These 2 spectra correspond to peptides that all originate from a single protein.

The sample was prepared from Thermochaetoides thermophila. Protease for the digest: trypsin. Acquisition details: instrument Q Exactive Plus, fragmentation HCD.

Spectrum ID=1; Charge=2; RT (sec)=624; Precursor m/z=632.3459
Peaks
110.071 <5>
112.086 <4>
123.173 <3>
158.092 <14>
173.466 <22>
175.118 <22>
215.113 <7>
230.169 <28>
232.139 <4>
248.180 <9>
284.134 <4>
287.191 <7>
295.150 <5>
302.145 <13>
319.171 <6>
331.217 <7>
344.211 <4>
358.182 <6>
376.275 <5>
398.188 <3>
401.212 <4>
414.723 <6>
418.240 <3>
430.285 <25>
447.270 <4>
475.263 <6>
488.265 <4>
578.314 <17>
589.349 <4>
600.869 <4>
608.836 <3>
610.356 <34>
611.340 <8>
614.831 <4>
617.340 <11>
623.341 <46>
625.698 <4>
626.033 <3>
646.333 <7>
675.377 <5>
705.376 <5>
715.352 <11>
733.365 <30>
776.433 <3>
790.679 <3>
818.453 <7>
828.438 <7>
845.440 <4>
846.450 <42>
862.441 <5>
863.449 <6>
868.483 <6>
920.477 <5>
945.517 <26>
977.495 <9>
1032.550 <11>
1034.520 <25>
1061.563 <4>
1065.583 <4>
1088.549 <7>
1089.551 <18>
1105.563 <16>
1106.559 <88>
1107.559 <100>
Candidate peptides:
#1 (tmt)-GGGSTGSLVSGR, probability 0.99
Fragment matches:
175.118 y1
232.139 y2
319.171 y3
418.240 y4
675.377 y7
863.449 y9
920.477 y10
977.495 y11
287.191 b1
344.211 b2
488.265 b4
646.333 b6
733.365 b7
846.450 b8
945.517 b9
1032.550 b10
158.092 y1-17
215.113 y2-17
302.145 y3-17
401.212 y4-17
845.440 y9-18
715.352 b7-18
828.438 b8-18
818.453 a8
623.341 p-18^2
112.086 immonium R-17
230.169 tag ion

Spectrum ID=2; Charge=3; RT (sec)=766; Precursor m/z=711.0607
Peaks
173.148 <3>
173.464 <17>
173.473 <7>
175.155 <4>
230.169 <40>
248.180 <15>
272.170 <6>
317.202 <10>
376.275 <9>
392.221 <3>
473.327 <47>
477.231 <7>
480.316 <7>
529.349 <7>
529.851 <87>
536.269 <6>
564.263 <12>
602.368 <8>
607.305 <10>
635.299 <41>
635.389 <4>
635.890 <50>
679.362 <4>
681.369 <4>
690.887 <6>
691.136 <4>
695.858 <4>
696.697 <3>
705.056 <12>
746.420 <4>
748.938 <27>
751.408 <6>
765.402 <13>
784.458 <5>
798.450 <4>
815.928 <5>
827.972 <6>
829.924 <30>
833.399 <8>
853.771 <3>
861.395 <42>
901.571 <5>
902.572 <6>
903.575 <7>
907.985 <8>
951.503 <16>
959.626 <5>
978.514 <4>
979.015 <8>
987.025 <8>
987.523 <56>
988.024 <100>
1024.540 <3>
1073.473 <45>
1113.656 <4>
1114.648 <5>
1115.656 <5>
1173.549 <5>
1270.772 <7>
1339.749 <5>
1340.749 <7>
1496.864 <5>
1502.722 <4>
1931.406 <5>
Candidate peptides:
#1 (tmt)-SC(cam)SAPEPDVK(tmt)EPK(tmt), probability 0.99
Fragment matches:
376.275 y1
473.327 y2
602.368 y3
959.626 y4
480.316 y4^2
529.851 y5^2
1270.772 y7
635.890 y7^2
1496.864 y9
748.938 y9^2
784.458 y10^2
827.972 y11^2
907.985 y12^2
317.202 b1
477.231 b2
564.263 b3
635.299 b4
861.395 b6
1073.473 b8
765.402 b10^2
829.924 b11^2
536.269 a3
607.305 a4
833.399 a6
705.056 p-18^3
798.450 internal-PDVK(tmt)E
230.169 tag ion

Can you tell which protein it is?
Uncharacterized protein (CTHT_0054260, G0SBP0, Chaetomium thermophilum).